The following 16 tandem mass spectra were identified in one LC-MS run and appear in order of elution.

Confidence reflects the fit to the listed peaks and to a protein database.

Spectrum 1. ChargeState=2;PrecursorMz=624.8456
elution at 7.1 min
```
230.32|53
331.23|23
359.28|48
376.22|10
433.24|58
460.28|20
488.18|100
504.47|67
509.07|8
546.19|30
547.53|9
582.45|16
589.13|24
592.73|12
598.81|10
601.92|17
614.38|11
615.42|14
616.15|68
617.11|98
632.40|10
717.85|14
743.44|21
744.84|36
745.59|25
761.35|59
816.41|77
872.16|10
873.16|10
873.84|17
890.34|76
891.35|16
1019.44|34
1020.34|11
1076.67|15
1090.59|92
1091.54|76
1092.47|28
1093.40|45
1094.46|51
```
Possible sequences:
- [TMT6plex]-EEEQAGK[TMT6plex] | 99%
Molecular formula: C47[13C]8H91N11[15N]2O19
Intensity explained: 57%
Cleavages seen: 6 of 6
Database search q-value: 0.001
Peak identities: a1 = 331.23 | b1 = 359.28 | y1 = 376.22 | y2 = 433.24 | a2 = 460.28 | b2 = 488.18 | y3 = 504.47 | a3 = 589.13 | y4-H2O = 614.38 | precursor-H2O++ = 616.15 | b3 = 617.11 | y4 = 632.40 | y5-H2O = 743.44 | b4 = 745.59 | y5 = 761.35 | b5 = 816.41 | y6 = 890.34 | y6 isotope = 891.35

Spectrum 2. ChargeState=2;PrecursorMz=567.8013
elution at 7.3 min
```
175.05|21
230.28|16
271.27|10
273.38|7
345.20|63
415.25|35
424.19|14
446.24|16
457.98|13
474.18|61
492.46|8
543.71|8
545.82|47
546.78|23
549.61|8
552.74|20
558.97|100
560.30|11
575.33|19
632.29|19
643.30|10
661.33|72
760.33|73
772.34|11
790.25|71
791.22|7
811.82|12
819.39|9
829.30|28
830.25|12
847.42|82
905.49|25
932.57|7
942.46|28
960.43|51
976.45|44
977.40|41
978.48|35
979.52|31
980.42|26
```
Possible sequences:
- [TMT6plex]-DETGQSLR | 99%
Molecular formula: C43[13C]4H80N13[15N]O18
Intensity explained: 65%
Cleavages seen: 7 of 7
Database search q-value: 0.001
Source protein: tRNA (guanine(6)-N(2))-methyltransferase THUMP3 (Thumpd3, P97770)
Species: Mus musculus
Peak identities: y1 = 175.05 | b1 = 345.20 | a2 = 446.24 | b2 = 474.18 | precursor-H2O++ = 558.97 | y5 = 560.30 | b3 = 575.33 | b4 = 632.29 | y6-H2O = 643.30 | y6 = 661.33 | b5 = 760.33 | y7-H2O = 772.34 | y7 = 790.25 | y7 isotope = 791.22 | a6 = 819.39 | b6-H2O = 829.30 | b6-H2O isotope = 830.25 | b6 = 847.42 | a7 = 932.57 | b7-H2O = 942.46 | b7 = 960.43

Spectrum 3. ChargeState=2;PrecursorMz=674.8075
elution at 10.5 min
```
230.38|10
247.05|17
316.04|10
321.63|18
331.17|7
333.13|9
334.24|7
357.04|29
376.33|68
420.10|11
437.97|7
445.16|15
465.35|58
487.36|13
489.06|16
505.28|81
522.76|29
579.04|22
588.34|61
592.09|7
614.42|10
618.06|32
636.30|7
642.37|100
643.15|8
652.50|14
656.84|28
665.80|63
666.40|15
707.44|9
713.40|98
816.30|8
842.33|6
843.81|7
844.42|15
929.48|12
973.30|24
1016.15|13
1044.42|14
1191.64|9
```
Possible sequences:
- [Acetyl]-MMDSEAHEK[TMT6plex] | 99%
Molecular formula: C52[13C]4H90N13[15N]O20S2
Intensity explained: 69%
Cleavages seen: 8 of 8
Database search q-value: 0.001
Peak identities: y1 = 376.33 | b3 = 420.10 | y6++ = 465.35 | y2-H2O or b8++ = 487.36 | b4-H2O = 489.06 | y2 = 505.28 | y7++ = 522.76 | y8++ = 588.34 | b5 = 636.30 | y3 = 642.37 | precursor-H2O++ = 665.80 | y4 = 713.40 | a7 = 816.30 | y5 = 842.33 | b7 = 844.42 | y6 = 929.48 | b8 = 973.30 | y7 = 1044.42

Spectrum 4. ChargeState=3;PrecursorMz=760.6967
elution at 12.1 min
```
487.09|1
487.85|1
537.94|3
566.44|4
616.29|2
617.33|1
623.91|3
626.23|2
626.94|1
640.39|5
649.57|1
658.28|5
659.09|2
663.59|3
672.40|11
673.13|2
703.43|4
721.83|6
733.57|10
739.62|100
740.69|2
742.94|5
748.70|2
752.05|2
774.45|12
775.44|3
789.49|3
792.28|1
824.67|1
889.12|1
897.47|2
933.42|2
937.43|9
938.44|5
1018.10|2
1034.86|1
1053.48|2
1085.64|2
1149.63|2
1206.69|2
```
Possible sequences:
- [TMT6plex]-TGQEM[Oxidation]IEDGHYASEAVAAR | 99%
Molecular formula: C92[13C]4H151N26[15N]O35S
Intensity explained: 26%
Cleavages seen: 6 of 18
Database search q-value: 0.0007
Source protein: Spectrin alpha chain, erythrocytic 1 (Spta1, P08032)
Species: Mus musculus
Peak identities: y10++ = 537.94 | y11++ = 566.44 | y12++ = 623.91 | b10-H2O++ = 663.59 | b10++ = 672.40 | y7 = 703.43 | y8 = 774.45 | b12++ = 789.49 | y9 = 937.43 | y9 isotope = 938.44

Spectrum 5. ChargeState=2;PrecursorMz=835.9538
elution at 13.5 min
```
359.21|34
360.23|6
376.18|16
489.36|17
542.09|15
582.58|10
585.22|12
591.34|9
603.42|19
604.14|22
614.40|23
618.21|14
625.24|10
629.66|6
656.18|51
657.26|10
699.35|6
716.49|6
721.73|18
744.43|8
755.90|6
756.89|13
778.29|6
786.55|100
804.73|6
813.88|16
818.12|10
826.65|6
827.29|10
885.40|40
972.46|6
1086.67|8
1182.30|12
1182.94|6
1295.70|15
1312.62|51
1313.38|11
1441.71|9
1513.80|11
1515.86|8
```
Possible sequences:
- [TMT6plex]-EPENGEPAEIK[TMT6plex] | 99%
Molecular formula: C67[13C]8H121N15[15N]2O25
Intensity explained: 51%
Cleavages seen: 7 of 10
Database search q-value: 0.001
Source protein: Spartin (Spart, Q8R1X6)
Species: Mus musculus
Peak identities: b1 = 359.21 | b1 isotope = 360.23 | y1 = 376.18 | y2 = 489.36 | b3 = 585.22 | y3 = 618.21 | b4 = 699.35 | y5 = 786.55 | b6 = 885.40 | y7 = 972.46 | y8 = 1086.67 | b9 = 1182.30 | b10 or y10-NH3 = 1295.70 | y10 = 1312.62

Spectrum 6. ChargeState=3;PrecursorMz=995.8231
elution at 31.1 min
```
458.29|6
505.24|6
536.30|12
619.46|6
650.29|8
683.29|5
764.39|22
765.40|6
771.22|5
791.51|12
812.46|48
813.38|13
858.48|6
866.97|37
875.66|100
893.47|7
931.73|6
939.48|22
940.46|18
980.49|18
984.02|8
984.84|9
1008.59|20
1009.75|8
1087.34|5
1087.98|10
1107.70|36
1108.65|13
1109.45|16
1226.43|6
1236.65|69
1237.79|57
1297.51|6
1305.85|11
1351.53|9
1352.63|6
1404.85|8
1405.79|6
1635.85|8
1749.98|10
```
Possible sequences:
- [TMT6plex]-VEPQEPVVEPATENQESENNC[Carbamidomethyl]K[TMT6plex] | 99%
Molecular formula: C119[13C]8H203N31[15N]2O47S
Intensity explained: 80%
Cleavages seen: 16 of 21
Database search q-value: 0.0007
Source protein: Protein PRRC2C (Prrc2c, Q3TLH4)
Species: Mus musculus
Peak identities: b2 = 458.29 | y2 = 536.30 | y8++ = 619.46 | y3 = 650.29 | b4 = 683.29 | y4 = 764.39 | y4 isotope = 765.40 | y11++ = 791.51 | b5 = 812.46 | b5 isotope = 813.38 | y13++ = 875.66 | y5 = 893.47 | y6 = 980.49 | b7 = 1008.59 | b7 isotope = 1009.75 | y17++ = 1087.98 | b8 = 1107.70 | b8 isotope = 1108.65 | y7 = 1109.45 | b9 = 1236.65 | b9 isotope = 1237.79 | b21++ = 1305.85 | y9 = 1351.53 | y9 isotope = 1352.63 | b11 = 1404.85 | b11 isotope = 1405.79 | y12-NH3 = 1635.85 | y13 = 1749.98

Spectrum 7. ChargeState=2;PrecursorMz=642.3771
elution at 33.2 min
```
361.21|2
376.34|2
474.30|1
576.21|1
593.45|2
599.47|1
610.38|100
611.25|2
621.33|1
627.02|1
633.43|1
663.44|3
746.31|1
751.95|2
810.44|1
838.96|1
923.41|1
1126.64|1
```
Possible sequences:
- [TMT6plex]-MLM[Oxidation]SSIK[TMT6plex] | 90%
Molecular formula: C50[13C]8H104N10[15N]2O15S2
Intensity explained: 7%
Cleavages seen: 4 of 6
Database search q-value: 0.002
Source protein: Inositol monophosphatase 1 (Impa1, O55023)
Species: Mus musculus
Peak identities: b1 = 361.21 | y1 = 376.34 | b2 = 474.30 | b3 = 621.33 | y4 = 663.44

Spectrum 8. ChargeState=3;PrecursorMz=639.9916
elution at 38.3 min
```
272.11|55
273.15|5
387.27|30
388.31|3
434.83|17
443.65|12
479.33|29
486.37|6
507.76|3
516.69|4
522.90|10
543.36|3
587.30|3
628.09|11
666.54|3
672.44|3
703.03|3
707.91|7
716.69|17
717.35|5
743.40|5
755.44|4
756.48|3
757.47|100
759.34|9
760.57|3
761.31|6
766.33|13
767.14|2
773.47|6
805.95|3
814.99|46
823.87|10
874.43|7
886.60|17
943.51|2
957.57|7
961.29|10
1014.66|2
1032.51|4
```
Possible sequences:
- [TMT6plex]-ELAETIASDDGTVDPR | 99%
Molecular formula: C77[13C]4H133N20[15N]O32
Intensity explained: 82%
Cleavages seen: 11 of 15
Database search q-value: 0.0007
Source protein: Clustered mitochondria protein homolog (Cluh, Q5SW19)
Species: Mus musculus
Peak identities: y2 = 272.11 | y3 = 387.27 | y3 isotope = 388.31 | b7++ = 479.33 | y4 = 486.37 | y10-H2O++ = 507.76 | y10++ = 516.69 | b8++ = 522.90 | b3 = 543.36 | y5 = 587.30 | b11++ = 666.54 | b4 = 672.44 | b12-H2O++ = 707.91 | b12++ = 716.69 | b5-H2O = 755.44 | b13-H2O++ = 757.47 | y7 = 759.34 | b13++ = 766.33 | b5 = 773.47 | b14-H2O++ = 814.99 | b14++ = 823.87 | y8 = 874.43 | b6 = 886.60 | b7 = 957.57 | y10 = 1032.51

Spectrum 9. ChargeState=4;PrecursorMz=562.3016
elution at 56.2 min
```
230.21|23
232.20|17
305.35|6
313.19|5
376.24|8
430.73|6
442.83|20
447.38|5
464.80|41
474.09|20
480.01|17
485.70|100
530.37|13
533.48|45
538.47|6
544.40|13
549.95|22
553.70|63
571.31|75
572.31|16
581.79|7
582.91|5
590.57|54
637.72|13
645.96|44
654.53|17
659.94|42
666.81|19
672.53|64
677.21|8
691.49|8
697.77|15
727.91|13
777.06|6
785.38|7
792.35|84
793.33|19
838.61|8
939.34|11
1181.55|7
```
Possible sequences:
- [TMT6plex]-WNFDFQNHK[TMT6plex]PLEGR | 99%
Molecular formula: C98[13C]8H154N26[15N]2O26
Intensity explained: 69%
Cleavages seen: 11 of 13
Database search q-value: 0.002
Source protein: Cyclin-dependent kinase inhibitor 1B (Cdkn1b, P46414)
Species: Mus musculus
Peak identities: y2 = 232.20 | y6++ = 464.80 | y4 = 474.09 | y10+++ = 485.70 | b2 = 530.37 | y7++ = 533.48 | y5 = 571.31 | y5 isotope = 572.31 | y8++ = 590.57 | y9++ = 654.53 | b8++ = 659.94 | b12+++ = 672.53 | b3 = 677.21 | b13+++ = 691.49 | y10++ = 727.91 | y11++ = 785.38 | b4 = 792.35 | b4 isotope = 793.33 | b9++ = 838.61 | b5 = 939.34 | b7 = 1181.55

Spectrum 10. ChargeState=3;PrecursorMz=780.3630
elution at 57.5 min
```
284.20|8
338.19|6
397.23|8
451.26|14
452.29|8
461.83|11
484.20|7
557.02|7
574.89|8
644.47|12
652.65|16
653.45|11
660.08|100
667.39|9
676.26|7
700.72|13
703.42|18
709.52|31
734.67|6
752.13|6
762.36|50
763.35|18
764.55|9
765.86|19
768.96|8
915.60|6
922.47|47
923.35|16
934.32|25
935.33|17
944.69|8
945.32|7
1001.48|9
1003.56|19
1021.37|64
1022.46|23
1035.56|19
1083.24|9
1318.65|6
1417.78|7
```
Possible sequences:
- [TMT6plex]-MAEDEESPGELC[Carbamidomethyl]PDVLYR | 90%
Molecular formula: C96[13C]4H156N23[15N]O36S2
Intensity explained: 75%
Cleavages seen: 9 of 17
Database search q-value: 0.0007
Source protein: Protein misato homolog 1 (Msto1, Q2YDW2)
Species: Mus musculus
Peak identities: y2 = 338.19 | y3 = 451.26 | y7++ = 461.83 | b10++ = 652.65 | y11++ = 660.08 | b4 = 676.26 | y12++ = 703.42 | b11++ = 709.52 | y6 = 762.36 | y6 isotope = 763.35 | y7 = 922.47 | y7 isotope = 923.35 | b6 = 934.32 | b6 isotope = 935.33 | b15++ = 944.69 | b16++ = 1001.48 | b7 = 1021.37 | b7 isotope = 1022.46 | y8 = 1035.56 | b17++ = 1083.24 | y11 = 1318.65 | b11 = 1417.78

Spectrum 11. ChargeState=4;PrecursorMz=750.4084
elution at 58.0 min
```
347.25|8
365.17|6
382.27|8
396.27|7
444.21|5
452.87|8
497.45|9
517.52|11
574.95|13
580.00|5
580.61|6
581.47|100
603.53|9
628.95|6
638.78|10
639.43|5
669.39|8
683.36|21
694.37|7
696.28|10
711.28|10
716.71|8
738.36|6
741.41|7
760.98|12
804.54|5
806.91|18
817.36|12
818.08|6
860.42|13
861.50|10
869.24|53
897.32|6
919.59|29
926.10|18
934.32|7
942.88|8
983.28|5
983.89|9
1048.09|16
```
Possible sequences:
- [TMT6plex]-TLHPLLEDGC[Carbamidomethyl]IEDDPAPYK[TMT6plex]K[TMT6plex] | 99%
Molecular formula: C126[13C]12H219N28[15N]3O40S
Intensity explained: 69%
Cleavages seen: 12 of 19
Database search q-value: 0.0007
Source protein: E3 ubiquitin-protein ligase RNF213 (Rnf213, E9Q555)
Species: Mus musculus
Peak identities: b5++ = 396.27 | b2 = 444.21 | b6++ = 452.87 | y4++ = 497.45 | b7++ = 517.52 | b8++ = 574.95 | b3 or y6++ = 581.47 | b9++ = 603.53 | b10++ = 683.36 | y9++ = 760.98 | b12++ = 804.54 | y17+++ = 806.91 | y10++ = 817.36 | b19-H2O+++ = 869.24 | b14++ = 919.59 | y12++ = 926.10 | y13++ = 983.89 | y14++ = 1048.09

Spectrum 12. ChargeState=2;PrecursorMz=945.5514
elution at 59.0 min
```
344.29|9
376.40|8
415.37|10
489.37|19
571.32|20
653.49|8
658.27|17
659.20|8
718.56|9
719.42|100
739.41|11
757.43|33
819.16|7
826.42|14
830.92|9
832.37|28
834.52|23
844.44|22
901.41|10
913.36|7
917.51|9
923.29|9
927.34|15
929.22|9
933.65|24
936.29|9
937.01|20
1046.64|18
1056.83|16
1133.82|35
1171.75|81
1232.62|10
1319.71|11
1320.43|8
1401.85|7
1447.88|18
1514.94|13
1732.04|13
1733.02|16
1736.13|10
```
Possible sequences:
- [TMT6plex]-NVQSVSIVDTELK[TMT6plex] | 99%
Molecular formula: C77[13C]8H146N18[15N]2O27
Intensity explained: 73%
Cleavages seen: 11 of 12
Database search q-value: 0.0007
Source protein: Pachytene checkpoint protein 2 homolog (Trip13, Q3UA06)
Species: Mus musculus
Peak identities: b1 = 344.29 | y1 = 376.40 | a2 = 415.37 | y2 = 489.37 | b3 = 571.32 | b4 = 658.27 | b4 isotope = 659.20 | y4 = 719.42 | b5-H2O = 739.41 | b5 = 757.43 | b6-H2O = 826.42 | y5 = 834.52 | b6 = 844.44 | y6 = 933.65 | y7 = 1046.64 | b8 = 1056.83 | y8 = 1133.82 | b9 = 1171.75 | y9 = 1232.62 | y10 = 1319.71 | b11 = 1401.85 | y11 = 1447.88 | b12 = 1514.94

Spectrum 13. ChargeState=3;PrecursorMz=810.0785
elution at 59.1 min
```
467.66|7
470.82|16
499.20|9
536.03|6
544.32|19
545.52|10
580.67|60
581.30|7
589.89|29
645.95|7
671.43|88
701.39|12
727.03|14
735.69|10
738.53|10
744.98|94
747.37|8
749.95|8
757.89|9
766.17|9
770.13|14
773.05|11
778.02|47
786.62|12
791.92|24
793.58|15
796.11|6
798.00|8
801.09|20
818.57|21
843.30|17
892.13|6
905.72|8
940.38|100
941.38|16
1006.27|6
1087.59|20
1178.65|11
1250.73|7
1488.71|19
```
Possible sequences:
- [TMT6plex]-SLDTTASTTAYFPPGATLNDR | 99%
Molecular formula: C103[13C]4H167N26[15N]O37
Intensity explained: 61%
Cleavages seen: 7 of 20
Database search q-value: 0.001
Source protein: DnaJ homolog subfamily C member 10 (Dnajc10, Q9DC23)
Species: Mus musculus
Peak identities: y9++ = 470.82 | y4-H2O = 499.20 | y10++ = 544.32 | b10++ = 589.89 | b11++ = 671.43 | b12++ = 744.98 | b5 = 747.37 | b13++ = 793.58 | b6 = 818.57 | y8 = 843.30 | y17++ = 892.13 | b7 or b16++ = 905.72 | y9 = 940.38 | y9 isotope = 941.38 | y10 = 1087.59 | b10 = 1178.65 | y11 = 1250.73 | b12 = 1488.71

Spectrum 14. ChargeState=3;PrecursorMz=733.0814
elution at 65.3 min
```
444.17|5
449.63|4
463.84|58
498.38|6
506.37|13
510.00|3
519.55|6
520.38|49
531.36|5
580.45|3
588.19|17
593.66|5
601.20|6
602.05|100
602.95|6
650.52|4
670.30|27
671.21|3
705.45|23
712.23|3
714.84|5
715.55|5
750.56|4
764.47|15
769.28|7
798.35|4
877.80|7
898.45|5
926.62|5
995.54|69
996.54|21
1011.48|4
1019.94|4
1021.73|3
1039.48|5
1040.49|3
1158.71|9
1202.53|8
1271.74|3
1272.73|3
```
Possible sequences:
- [TMT6plex]-RGQNIQLYPEVPEVLGR | 99%
Molecular formula: C95[13C]4H162N27[15N]O28
Intensity explained: 77%
Cleavages seen: 8 of 16
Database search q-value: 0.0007
Source protein: Magnesium-dependent phosphatase 1 (Mdp1, Q9D967)
Species: Mus musculus
Peak identities: y4 = 444.17 | y8++ = 449.63 | b6++ = 463.84 | y9++ = 498.38 | b7++ = 520.38 | b8++ = 602.05 | b9++ = 650.52 | y6 = 670.30 | y6 isotope = 671.21 | b10++ = 714.84 | b11++ = 764.47 | y7 = 769.28 | b5 = 798.35 | y8 = 898.45 | b6 = 926.62 | y9 = 995.54 | y9 isotope = 996.54 | b7 = 1039.48 | b7 isotope = 1040.49 | y10 = 1158.71 | b8 = 1202.53 | y11 = 1271.74

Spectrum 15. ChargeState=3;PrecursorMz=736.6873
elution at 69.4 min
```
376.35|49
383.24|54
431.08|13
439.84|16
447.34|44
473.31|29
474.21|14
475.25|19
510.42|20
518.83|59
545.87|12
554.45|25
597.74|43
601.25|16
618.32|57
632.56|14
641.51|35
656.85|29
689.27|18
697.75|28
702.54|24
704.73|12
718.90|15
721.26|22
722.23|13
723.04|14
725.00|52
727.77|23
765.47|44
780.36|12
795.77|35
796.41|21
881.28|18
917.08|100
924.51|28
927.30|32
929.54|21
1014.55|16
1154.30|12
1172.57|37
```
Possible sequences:
- [TMT6plex]-LTTADFC[Carbamidomethyl]EYLFQAEDR | 90%
Molecular formula: C95[13C]4H147N22[15N]O32S
Intensity explained: 24%
Cleavages seen: 2 of 15
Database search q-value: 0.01
Peak identities: y6++ = 383.24 | y7++ or b6++ = 439.84 | y5-NH3 = 601.25 | y5 = 618.32 | b9-H2O++ or y10-H2O++ = 656.85 | y6 = 765.47 | b11++ = 795.77 | y15-H2O++ = 924.51

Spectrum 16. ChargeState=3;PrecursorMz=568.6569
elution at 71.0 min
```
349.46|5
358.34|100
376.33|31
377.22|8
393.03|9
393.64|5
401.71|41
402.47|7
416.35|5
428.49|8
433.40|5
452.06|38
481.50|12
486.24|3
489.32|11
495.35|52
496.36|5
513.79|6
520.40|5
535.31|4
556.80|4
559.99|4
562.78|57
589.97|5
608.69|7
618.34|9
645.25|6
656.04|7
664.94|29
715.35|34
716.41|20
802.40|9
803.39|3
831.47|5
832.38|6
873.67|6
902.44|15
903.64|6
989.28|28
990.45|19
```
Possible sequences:
- [TMT6plex]-IGNMWASPELK[TMT6plex] | 99%
Molecular formula: C72[13C]8H128N16[15N]2O20S
Intensity explained: 74%
Cleavages seen: 7 of 10
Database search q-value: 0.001
Source protein: Protein transport protein Sec16A (Sec16a, E9QAT4)
Species: Mus musculus
Peak identities: y4++ or y1-H2O = 358.34 | y1 = 376.33 | y1 isotope = 377.22 | y5++ = 401.71 | b5++ = 416.35 | b6++ = 452.06 | y2 = 489.32 | b7++ = 495.35 | precursor-H2O+++ = 562.78 | y3 = 618.34 | b4 = 645.25 | b10++ = 664.94 | y4 = 715.35 | y4 isotope = 716.41 | y5 = 802.40 | y5 isotope = 803.39 | b5 = 831.47 | b6 = 902.44

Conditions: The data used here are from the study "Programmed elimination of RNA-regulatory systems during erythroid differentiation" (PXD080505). Organisms in this study: Homo sapiens and Mus musculus. Conditions of this sample: material: sorted blood reticulocytes; method: TMT multiplexed, SPS-MS3 with FAIMS; fraction: BPRP fraction 04. The protease used was trypsin. Fragmentation was done with CID. Fragments were measured at unit resolution, so match them within 0.5 m/z.